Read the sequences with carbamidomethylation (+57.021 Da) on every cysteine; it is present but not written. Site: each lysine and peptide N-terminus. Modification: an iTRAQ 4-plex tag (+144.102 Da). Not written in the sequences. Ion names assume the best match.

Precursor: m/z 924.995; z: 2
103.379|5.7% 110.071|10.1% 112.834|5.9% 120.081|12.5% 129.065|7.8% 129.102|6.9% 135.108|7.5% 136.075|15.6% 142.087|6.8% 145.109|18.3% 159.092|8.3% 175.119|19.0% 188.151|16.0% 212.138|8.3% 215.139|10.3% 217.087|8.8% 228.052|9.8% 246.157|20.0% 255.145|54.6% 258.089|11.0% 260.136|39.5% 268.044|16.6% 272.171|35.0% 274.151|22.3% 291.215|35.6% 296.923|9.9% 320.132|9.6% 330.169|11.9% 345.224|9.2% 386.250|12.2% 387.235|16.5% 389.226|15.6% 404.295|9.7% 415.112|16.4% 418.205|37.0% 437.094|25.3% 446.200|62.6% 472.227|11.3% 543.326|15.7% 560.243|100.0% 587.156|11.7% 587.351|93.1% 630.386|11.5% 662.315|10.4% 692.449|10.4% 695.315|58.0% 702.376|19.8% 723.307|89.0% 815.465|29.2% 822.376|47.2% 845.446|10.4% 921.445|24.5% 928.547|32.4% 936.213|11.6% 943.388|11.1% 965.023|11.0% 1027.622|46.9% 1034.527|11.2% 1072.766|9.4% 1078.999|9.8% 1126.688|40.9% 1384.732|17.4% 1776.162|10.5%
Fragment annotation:
175.119  y1 +R
272.171  y2 +P
587.351  y5 +TTL
702.376  y6 +D
815.465  y7 +L
928.547  y8 +L
1027.622  y9 +V
1126.688  y10 +V
260.136  b1 +D
446.200  b3 +GE
560.243  b4 +N
723.307  b5 +Y
822.376  b6 +V
921.445  b7 +V
1034.527  b8 +L
255.145  y2-NH3
418.205  a3
695.315  a5
215.139  internal TL
330.169  internal LDT
136.075  imm. Y
145.109  whole tag
Ranked matches:
  DGENYVVLLDTTLPR (confidence 99%)
Modifications: only the fixed ones
Elemental formula: C79[13C]3H133N20[15N]O27
Theoretical neutral mass: 1847.9751 Da
Cleavages seen: 11 of 14
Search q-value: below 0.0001

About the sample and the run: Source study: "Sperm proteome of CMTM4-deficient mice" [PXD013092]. The specimen is from Mus musculus. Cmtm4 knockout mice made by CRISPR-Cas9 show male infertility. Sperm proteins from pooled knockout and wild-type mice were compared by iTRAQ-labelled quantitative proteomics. Sample conditions: material: sperm; itraq mix: Cmtm4 knockout and wild type. The peptides come from proteins digested with trypsin. Instrument of acquisition: Q Exactive.